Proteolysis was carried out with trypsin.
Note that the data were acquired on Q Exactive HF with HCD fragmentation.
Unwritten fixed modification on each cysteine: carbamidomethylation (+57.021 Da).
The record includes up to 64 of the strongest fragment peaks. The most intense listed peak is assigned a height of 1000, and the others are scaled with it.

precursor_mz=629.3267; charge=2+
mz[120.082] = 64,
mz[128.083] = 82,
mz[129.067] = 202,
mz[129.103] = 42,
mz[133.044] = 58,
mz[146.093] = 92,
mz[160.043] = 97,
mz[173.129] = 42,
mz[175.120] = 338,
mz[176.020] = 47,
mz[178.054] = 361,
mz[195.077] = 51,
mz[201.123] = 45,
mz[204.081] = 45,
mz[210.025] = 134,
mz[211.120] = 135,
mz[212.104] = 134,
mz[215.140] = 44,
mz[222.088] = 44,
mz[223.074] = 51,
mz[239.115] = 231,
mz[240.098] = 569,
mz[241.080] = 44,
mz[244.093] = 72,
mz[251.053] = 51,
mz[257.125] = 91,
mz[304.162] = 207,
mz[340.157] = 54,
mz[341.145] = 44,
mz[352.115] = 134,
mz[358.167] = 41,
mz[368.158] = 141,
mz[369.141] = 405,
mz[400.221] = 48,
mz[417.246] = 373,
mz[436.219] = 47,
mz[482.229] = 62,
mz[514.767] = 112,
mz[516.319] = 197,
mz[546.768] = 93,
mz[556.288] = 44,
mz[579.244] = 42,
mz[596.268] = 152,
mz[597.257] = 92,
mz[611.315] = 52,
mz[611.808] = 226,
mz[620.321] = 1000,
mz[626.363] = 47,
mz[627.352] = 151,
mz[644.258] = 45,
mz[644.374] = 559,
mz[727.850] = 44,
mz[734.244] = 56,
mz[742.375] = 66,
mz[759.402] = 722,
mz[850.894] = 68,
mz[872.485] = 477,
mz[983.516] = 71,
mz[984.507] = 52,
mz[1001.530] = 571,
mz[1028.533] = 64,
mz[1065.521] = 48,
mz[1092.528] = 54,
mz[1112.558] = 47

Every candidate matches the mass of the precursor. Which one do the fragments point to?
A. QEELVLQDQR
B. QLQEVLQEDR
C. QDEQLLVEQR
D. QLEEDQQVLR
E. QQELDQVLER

Candidate E: QQELDQVLER. Matches among the b and y ions: 1 for A, 2 for B, 3 for C, 1 for D and 9 for E.

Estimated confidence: high, 99%
Fragment annotation:
y1	175.12
b2-H2O	239.12
b2-NH3	240.10
int DQ	244.09
b2	257.13
y2	304.16
b3-H2O	368.16
b3-NH3	369.14
y3-NH3	400.22
y3	417.25
b4-NH3	482.23
y4	516.32
y9-H2O 2+	556.29
b5-H2O	596.27
b5-NH3	597.26
p-H2O 2+	620.32
y5-H2O	626.36
y5-NH3	627.35
y5	644.37
y6-NH3	742.38
y6	759.40
y7	872.49
y8-H2O	983.52
y8-NH3	984.51
y8	1001.53
b9-H2O	1065.52
y9-NH3	1112.56